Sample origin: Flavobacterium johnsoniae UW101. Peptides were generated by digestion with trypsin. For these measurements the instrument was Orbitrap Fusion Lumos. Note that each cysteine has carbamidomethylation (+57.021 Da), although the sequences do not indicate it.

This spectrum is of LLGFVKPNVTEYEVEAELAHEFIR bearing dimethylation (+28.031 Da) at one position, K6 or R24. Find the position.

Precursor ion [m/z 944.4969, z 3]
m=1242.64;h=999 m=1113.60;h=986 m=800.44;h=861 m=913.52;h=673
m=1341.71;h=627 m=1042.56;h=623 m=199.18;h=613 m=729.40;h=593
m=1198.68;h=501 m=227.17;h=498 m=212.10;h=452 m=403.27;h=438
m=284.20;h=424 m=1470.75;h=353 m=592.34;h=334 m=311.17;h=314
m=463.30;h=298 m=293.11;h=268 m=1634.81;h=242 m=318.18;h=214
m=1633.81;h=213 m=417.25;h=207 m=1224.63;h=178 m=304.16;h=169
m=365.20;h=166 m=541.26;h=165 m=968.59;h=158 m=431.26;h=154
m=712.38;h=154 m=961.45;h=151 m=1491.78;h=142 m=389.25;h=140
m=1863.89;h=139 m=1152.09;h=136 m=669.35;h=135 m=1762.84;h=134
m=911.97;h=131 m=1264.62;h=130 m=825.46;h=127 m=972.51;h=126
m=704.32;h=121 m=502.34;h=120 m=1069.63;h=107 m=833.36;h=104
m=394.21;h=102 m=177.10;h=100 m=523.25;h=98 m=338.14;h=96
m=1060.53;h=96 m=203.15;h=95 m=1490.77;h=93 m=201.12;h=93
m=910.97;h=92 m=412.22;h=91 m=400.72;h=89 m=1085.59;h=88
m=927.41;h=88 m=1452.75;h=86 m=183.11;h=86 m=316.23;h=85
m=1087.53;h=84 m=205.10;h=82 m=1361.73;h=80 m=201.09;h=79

The modification sits at R24, so the peptide is LLGFVKPNVTEYEVEAELAHEFIR(me2). R24, not K6, is consistent with y(7) at 913.52, y(9) at 1113.60 and y(10) at 1242.64.

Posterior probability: 0.90
Peak annotations: 177.10 -> GF-CO internal, 183.11 -> VT-H2O internal, 199.18 -> a(2), 201.09 -> EA internal, 201.12 -> VT internal, 203.15 -> y(1), 205.10 -> GF internal, 212.10 -> PN internal, 227.17 -> b(2), 284.20 -> b(3), 293.11 -> EY internal, 304.16 -> GFV internal, 311.17 -> PNV internal, 316.23 -> y(2), 318.18 -> LGF internal, 338.14 -> AHE internal, 365.20 -> y(5)++, 400.72 -> y(6)++, 403.27 -> a(4), 412.22 -> PNVT internal, 417.25 -> LGFV internal, 431.26 -> b(4), 463.30 -> y(3), 541.26 -> PNVTE internal, 592.34 -> y(4), 704.32 -> PNVTEY internal, 712.38 -> y(5)-NH3, 729.40 -> y(5), 800.44 -> y(6), 913.52 -> y(7), 968.59 -> b(9), 1042.56 -> y(8), 1069.63 -> b(10), 1087.53 -> y(18)++, 1113.60 -> y(9), 1198.68 -> b(11), 1224.63 -> y(10)-H2O, 1242.64 -> y(10), 1341.71 -> y(11), 1361.73 -> b(12), 1452.75 -> y(12)-H2O, 1470.75 -> y(12), 1490.77 -> b(13), 1491.78 -> b(13) M+1, 1633.81 -> y(13), 1634.81 -> y(13) M+1, 1762.84 -> y(14), 1863.89 -> y(15)